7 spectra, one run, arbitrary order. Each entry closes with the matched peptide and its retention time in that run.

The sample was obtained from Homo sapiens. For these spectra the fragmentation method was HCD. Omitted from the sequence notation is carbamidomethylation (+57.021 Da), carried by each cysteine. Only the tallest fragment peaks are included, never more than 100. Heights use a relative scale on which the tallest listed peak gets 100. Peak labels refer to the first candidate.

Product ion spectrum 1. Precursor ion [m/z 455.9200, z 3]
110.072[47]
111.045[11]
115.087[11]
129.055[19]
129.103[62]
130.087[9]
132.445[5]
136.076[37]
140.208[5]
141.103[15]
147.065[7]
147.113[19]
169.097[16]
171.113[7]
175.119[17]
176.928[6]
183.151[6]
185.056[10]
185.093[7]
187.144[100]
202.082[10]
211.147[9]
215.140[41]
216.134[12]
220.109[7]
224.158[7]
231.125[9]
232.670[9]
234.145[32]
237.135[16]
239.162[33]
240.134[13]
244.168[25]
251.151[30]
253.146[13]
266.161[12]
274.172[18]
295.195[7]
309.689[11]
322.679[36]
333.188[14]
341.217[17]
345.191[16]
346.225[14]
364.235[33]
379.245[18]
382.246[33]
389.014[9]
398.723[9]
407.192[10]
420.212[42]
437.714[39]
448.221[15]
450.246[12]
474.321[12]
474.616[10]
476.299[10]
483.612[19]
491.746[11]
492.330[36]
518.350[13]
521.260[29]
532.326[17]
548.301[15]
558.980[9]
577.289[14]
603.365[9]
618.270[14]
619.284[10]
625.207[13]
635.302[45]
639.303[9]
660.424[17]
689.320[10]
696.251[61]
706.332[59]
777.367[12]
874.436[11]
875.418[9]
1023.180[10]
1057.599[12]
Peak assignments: 147.113 [y1 +K], 234.145 [y2 +S], 420.212 [y4 +GE], 521.260 [y5 +T], 635.302 [y6 +N], 706.332 [y7 +A], 777.367 [y8 +A], 874.436 [y9 +P], 437.714 [y9++], 266.161 [b2 +KH], 379.245 [b3 +L], 492.330 [b4 +I], 295.195 [b5++ +P], 660.424 [b6 +A], 129.103 [y1-H2O], 130.087 [y1-NH3], 216.134 [y2-H2O], 618.270 [y6-NH3], 689.320 [y7-NH3], 474.321 [b4-H2O], 450.246 [precursor-NH3+++], 240.134 [internal PAA], 364.235 [internal HLI], 110.072 [H immonium]
Interpretation: KHLIPAANTGESK
Estimated confidence: almost certain, 99%
Could also be: none in contention
Eluted at 25.7 min

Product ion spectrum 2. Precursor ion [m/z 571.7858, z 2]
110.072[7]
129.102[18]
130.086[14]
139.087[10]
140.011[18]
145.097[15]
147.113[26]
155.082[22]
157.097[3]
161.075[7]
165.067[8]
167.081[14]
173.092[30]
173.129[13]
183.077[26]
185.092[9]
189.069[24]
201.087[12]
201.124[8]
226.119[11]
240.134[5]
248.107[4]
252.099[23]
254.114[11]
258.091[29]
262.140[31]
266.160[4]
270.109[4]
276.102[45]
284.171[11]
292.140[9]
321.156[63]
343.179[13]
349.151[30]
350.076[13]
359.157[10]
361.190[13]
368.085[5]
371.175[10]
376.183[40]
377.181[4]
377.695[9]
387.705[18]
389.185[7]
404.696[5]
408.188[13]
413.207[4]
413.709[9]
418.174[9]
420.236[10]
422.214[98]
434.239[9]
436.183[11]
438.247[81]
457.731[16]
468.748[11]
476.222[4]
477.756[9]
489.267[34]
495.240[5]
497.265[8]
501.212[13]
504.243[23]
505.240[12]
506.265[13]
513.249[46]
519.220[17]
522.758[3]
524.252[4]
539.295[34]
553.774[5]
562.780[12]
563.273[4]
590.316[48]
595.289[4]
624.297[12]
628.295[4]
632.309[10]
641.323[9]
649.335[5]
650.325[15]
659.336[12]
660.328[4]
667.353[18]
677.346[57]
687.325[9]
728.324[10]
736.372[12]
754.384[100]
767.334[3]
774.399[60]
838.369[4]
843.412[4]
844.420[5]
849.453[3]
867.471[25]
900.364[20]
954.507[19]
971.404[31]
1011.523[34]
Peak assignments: 147.113 [y1 +K], 284.171 [y2 +H], 438.247 [y4 +PG], 539.295 [y5 +T], 667.353 [y6 +Q], 754.384 [y7 +S], 377.695 [y7++], 867.471 [y8 +L], 434.239 [y8++], 954.507 [y9 +S], 477.756 [y9++], 1011.523 [y10 +G], 506.265 [y10++], 189.069 [b2 +MG], 276.102 [b3 +S], 389.185 [b4 +L], 476.222 [b5 +S], 129.102 [y1-H2O], 130.086 [y1-NH3], 266.160 [y2-H2O], 420.236 [y4-H2O], 649.335 [y6-H2O], 650.325 [y6-NH3], 736.372 [y7-H2O], 849.453 [y8-H2O], 468.748 [y9-H2O++], 497.265 [y10-H2O++], 258.091 [b3-H2O], 371.175 [b4-H2O], 161.075 [a2], 248.107 [a3], 361.190 [a4], 562.780 [precursor-H2O++], 563.273 [precursor-NH3++], 292.140 [internal PGH], 110.072 [H immonium]
Interpretation: MGSLSQTPGHK
Estimated confidence: almost certain, 99%
Could also be: none in contention
Eluted at 25.7 min

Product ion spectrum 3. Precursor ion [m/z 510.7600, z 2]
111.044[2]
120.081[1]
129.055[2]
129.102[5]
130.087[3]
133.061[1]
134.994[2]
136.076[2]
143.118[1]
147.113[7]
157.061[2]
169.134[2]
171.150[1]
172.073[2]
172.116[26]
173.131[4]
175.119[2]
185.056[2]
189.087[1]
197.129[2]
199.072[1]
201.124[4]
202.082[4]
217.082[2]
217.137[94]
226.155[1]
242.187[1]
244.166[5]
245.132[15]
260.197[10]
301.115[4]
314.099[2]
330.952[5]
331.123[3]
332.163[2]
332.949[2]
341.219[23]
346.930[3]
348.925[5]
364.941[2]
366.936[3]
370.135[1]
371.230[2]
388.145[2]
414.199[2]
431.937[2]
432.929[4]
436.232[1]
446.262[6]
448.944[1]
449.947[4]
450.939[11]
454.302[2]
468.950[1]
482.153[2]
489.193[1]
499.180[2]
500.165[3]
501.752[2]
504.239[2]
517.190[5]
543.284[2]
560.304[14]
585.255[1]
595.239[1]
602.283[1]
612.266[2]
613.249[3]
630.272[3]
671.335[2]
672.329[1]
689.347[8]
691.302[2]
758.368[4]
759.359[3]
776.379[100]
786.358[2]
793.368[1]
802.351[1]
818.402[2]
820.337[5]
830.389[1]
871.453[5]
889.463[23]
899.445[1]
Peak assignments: 147.113 [y1 +K], 260.197 [y2 +L], 446.262 [y4 +GE], 560.304 [y5 +N], 689.347 [y6 +E], 776.379 [y7 +S], 889.463 [y8 +L], 245.132 [b2 +ML], 332.163 [b3 +S], 129.102 [y1-H2O], 130.087 [y1-NH3], 242.187 [y2-H2O], 371.230 [y3-H2O], 671.335 [y6-H2O], 758.368 [y7-H2O], 759.359 [y7-NH3], 871.453 [y8-H2O], 436.232 [y8-H2O++], 217.137 [a2], 501.752 [precursor-H2O++], 172.073 [internal NG], 189.087 [internal SE-CO], 199.072 [internal SE-H2O], 201.124 [internal LS], 217.082 [internal SE], 301.115 [internal ENG], 331.123 [internal SEN], 388.145 [internal SENG], 414.199 [internal NGEL]
Interpretation: MLSENGELK
Estimated confidence: highly likely, 90%
Could also be: none in contention
Eluted at 30.4 min

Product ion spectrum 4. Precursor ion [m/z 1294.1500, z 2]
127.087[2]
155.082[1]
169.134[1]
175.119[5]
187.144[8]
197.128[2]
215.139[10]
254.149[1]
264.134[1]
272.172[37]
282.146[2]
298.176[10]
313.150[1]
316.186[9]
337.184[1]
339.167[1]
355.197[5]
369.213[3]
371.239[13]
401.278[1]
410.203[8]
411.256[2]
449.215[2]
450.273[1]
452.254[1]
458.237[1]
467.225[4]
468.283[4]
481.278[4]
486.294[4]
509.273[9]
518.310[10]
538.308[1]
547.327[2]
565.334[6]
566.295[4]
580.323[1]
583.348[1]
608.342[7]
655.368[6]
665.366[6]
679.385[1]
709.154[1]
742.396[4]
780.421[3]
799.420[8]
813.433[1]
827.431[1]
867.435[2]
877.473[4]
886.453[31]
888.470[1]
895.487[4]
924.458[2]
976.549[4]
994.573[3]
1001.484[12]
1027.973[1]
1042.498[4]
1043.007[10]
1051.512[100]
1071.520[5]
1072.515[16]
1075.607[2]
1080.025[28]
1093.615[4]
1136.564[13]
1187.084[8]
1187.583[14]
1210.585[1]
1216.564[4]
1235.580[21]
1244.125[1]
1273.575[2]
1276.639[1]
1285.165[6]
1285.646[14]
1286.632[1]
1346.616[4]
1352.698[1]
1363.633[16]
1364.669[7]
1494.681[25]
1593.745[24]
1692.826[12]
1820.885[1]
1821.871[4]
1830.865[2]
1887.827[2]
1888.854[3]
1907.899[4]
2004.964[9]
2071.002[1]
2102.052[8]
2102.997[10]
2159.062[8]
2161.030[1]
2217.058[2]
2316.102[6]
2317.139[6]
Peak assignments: 175.119 [y1 +R], 272.172 [y2 +P], 371.239 [y3 +V], 518.310 [y4 +F], 655.368 [y5 +H], 742.396 [y6 +S], 799.420 [y7 +G], 886.453 [y8 +S], 1001.484 [y9 +D], 1072.515 [y10 +A], 1235.580 [y11 +Y], 1363.633 [y12 +Q], 1494.681 [y13 +M], 1593.745 [y14 +V], 1692.826 [y15 +V], 1820.885 [y16 +Q], 1907.899 [y17 +S], 2004.964 [y18 +P], 1051.512 [y19++ +P], 2159.062 [y20 +G], 1080.025 [y20++], 1136.564 [y21++ +L], 1187.084 [y22++ +T], 215.139 [b2 +TL], 316.186 [b3 +T], 486.294 [b5 +LG], 583.348 [b6 +P], 895.487 [b9 +PSQ], 994.573 [b10 +V], 1093.615 [b11 +V], 2217.058 [b21], 2316.102 [b22 +V], 1346.616 [y12-NH3], 1042.498 [y19-H2O++], 1043.007 [y19-NH3++], 1071.520 [y20-NH3++], 197.128 [b2-H2O], 298.176 [b3-H2O], 411.256 [b4-H2O], 468.283 [b5-H2O], 565.334 [b6-H2O], 877.473 [b9-H2O], 976.549 [b10-H2O], 1075.607 [b11-H2O], 187.144 [a2], 1285.165 [precursor-H2O++], 1285.646 [precursor-NH3++], 127.087 [internal GP-CO], 155.082 [internal GP], 264.134 [internal PPS-H2O], 282.146 [internal PPS], 313.150 [internal PSQ], 339.167 [internal GPPS], 369.213 [internal TLGP], 410.203 [internal PPSQ], 509.273 [internal PPSQV], 608.342 [internal PPSQVV], 1187.583 [y22++ isotope]
Interpretation: TLTLGPPSQVVMQYADSGSHFVPR
Estimated confidence: almost certain, 99%
Could also be: none in contention
Eluted at 52.3 min

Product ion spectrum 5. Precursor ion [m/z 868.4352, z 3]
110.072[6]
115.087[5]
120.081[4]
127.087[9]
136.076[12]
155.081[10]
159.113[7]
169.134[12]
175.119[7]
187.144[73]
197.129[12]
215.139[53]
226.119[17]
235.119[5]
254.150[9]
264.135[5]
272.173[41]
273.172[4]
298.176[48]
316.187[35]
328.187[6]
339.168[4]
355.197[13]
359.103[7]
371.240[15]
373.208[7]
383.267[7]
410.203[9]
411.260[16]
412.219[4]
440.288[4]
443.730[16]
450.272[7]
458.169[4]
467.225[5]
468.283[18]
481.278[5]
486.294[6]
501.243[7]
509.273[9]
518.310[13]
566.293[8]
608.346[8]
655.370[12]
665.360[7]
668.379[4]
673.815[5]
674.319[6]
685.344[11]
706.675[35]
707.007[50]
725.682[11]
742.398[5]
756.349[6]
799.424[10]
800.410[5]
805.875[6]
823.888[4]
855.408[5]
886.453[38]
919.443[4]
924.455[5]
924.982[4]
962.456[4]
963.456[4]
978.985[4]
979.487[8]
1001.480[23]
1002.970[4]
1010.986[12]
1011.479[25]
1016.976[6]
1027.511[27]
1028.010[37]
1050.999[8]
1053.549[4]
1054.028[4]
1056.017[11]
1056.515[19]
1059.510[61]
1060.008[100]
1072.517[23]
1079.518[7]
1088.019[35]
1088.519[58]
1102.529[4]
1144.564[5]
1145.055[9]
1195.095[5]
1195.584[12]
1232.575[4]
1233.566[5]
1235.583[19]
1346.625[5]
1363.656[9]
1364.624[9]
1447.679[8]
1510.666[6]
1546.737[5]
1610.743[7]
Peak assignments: 175.119 [y1 +R], 272.173 [y2 +P], 371.240 [y3 +V], 518.310 [y4 +F], 655.370 [y5 +H], 328.187 [y5++], 742.398 [y6 +S], 799.424 [y7 +G], 886.453 [y8 +S], 443.730 [y8++], 1001.480 [y9 +D], 501.243 [y9++], 1072.517 [y10 +A], 1235.583 [y11 +Y], 1510.666 [y13 +M(ox)Q], 962.456 [y17++], 1010.986 [y18++ +P], 1059.510 [y19++ +P], 1088.019 [y20++ +G], 1144.564 [y21++ +L], 1195.095 [y22++ +T], 215.139 [b2 +TL], 316.187 [b3 +T], 486.294 [b5 +LG], 1346.625 [y12-NH3], 673.815 [y12-NH3++], 978.985 [y18-CH4SO++], 1027.511 [y19-CH4SO++], 1050.999 [y19-NH3++], 1056.017 [y20-CH4SO++], 197.129 [b2-H2O], 298.176 [b3-H2O], 411.260 [b4-H2O], 468.283 [b5-H2O], 187.144 [a2], 127.087 [internal GP-CO], 155.081 [internal GP], 339.168 [internal GPPS], 410.203 [internal PPSQ], 412.219 [internal PSQV], 509.273 [internal PPSQV], 110.072 [H immonium], 120.081 [F immonium], 136.076 [Y immonium], 674.319 [y12-NH3++ isotope], 979.487 [y18-CH4SO++ isotope], 1011.479 [y18++ isotope], 1028.010 [y19-CH4SO++ isotope], 1056.515 [y20-CH4SO++ isotope], 1060.008 [y19++ isotope], 1088.519 [y20++ isotope]
Interpretation: TLTLGPPSQVVM(ox)QYADSGSHFVPR
Estimated confidence: almost certain, 99%
Could also be: none in contention
Eluted at 51.7 min

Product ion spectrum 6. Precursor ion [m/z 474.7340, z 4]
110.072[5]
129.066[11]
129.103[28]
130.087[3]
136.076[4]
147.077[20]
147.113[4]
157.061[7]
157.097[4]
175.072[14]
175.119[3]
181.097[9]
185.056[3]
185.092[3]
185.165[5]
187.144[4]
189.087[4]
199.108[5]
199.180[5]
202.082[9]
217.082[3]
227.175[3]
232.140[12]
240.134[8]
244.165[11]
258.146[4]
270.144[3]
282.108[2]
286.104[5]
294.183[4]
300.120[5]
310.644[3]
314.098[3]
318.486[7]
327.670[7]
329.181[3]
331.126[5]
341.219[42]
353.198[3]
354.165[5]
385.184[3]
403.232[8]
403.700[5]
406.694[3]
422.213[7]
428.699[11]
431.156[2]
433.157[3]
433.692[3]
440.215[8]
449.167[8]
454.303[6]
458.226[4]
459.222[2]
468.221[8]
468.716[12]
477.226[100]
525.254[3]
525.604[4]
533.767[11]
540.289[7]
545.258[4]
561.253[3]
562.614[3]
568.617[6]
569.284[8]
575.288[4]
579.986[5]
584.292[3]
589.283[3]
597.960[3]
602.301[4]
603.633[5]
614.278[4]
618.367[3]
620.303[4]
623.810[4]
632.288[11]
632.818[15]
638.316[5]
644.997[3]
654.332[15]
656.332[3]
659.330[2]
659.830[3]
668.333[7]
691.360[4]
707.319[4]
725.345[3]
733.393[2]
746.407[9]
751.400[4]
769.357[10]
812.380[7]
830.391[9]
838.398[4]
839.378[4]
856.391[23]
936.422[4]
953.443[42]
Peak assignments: 403.232 [y3 +RVE], 540.289 [y4 +H], 654.332 [y5 +N], 327.670 [y5++], 769.357 [y6 +D], 385.184 [y6++], 856.391 [y7 +S], 428.699 [y7++], 953.443 [y8 +P], 477.226 [y8++], 318.486 [y8+++], 533.767 [y9++ +L], 584.292 [y10++ +T], 632.818 [y11++ +P], 422.213 [y11+++], 668.333 [y12++ +A], 603.633 [y16+++], 175.072 [b2 +SS], 433.157 [b4 +EE], 561.253 [b5 +K], 632.288 [b6 +A], 830.391 [b8 +PT], 936.422 [y8-NH3], 468.221 [y8-H2O++], 468.716 [y8-NH3++], 525.254 [y9-NH3++], 575.288 [y10-H2O++], 623.810 [y11-H2O++], 659.330 [y12-H2O++], 659.830 [y12-NH3++], 157.061 [b2-H2O], 286.104 [b3-H2O], 614.278 [b6-H2O], 812.380 [b8-H2O], 406.694 [b8-H2O++], 147.077 [a2], 157.097 [internal PS-CO], 181.097 [internal PT-H2O], 185.092 [internal PS], 189.087 [internal SE-CO], 199.108 [internal PT], 217.082 [internal SE], 240.134 [internal EK-H2O], 258.146 [internal EK], 270.144 [internal APT], 282.108 [internal PSD-H2O], 300.120 [internal PSD], 329.181 [internal EKA], 458.226 [internal EEKA], 707.319 [internal PSDNHR], 110.072 [H immonium]
Interpretation: SSEEKAPTLPSDNHRVE
Estimated confidence: almost certain, 99%
Could also be: none in contention
Eluted at 29.3 min

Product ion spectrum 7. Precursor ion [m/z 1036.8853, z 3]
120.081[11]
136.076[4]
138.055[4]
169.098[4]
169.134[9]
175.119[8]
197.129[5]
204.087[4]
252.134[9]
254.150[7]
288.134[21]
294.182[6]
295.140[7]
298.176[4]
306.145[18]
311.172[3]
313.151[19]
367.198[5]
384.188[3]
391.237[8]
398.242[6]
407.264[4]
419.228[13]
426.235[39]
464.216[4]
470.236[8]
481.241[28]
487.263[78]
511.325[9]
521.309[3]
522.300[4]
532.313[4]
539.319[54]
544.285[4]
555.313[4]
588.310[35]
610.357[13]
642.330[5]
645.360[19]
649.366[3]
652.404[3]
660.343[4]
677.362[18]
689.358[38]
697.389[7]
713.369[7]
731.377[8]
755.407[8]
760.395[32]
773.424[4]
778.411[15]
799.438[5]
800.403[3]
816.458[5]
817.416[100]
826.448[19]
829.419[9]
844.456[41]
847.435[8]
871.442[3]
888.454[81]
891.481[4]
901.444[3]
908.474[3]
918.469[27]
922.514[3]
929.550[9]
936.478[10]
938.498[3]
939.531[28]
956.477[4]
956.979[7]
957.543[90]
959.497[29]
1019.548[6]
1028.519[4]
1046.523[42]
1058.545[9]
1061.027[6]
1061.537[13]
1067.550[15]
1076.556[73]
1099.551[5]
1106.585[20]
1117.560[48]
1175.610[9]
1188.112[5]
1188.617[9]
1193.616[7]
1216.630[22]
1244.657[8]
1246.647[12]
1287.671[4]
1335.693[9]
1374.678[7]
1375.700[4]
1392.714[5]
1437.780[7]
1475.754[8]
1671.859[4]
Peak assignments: 175.119 [y1 +R], 487.263 [y4 +PSQ], 588.310 [y5 +T], 689.358 [y6 +T], 760.395 [y7 +A], 817.416 [y8 +G], 888.454 [y9 +A], 959.497 [y10 +A], 1046.523 [y11 +S], 1117.560 [y12 +A], 1216.630 [y13 +V], 1287.671 [y14 +A], 1475.754 [y16 +TS], 1671.859 [y18 +PV], 1076.556 [y23++], 306.145 [b3 +ASF], 419.228 [b4 +I], 731.377 [b7 +PSQ], 844.456 [b8 +L], 957.543 [b9 +I], 1437.780 [b14], 470.236 [y4-NH3], 1028.519 [y11-H2O], 1099.551 [y12-H2O], 1067.550 [y23-H2O++], 1244.657 [y26-H2O++], 288.134 [b3-H2O], 713.369 [b7-H2O], 826.448 [b8-H2O], 939.531 [b9-H2O], 391.237 [a4], 816.458 [a8], 929.550 [a9], 169.134 [internal PV-CO], 197.129 [internal PV], 295.140 [internal PSQ-H2O], 298.176 [internal IPS], 311.172 [internal NPV], 313.151 [internal PSQ], 367.198 [internal PPTA], 384.188 [internal PTAN], 426.235 [internal IPSQ], 481.241 [internal PPTAN], 539.319 [internal PSQLI], 555.313 [internal PVTSAV], 120.081 [F immonium]
Interpretation: ASFIPSQLIPPTANPVTSAVASAAGATTPSQR
Estimated confidence: almost certain, 99%
Could also be: none in contention
Eluted at 56.4 min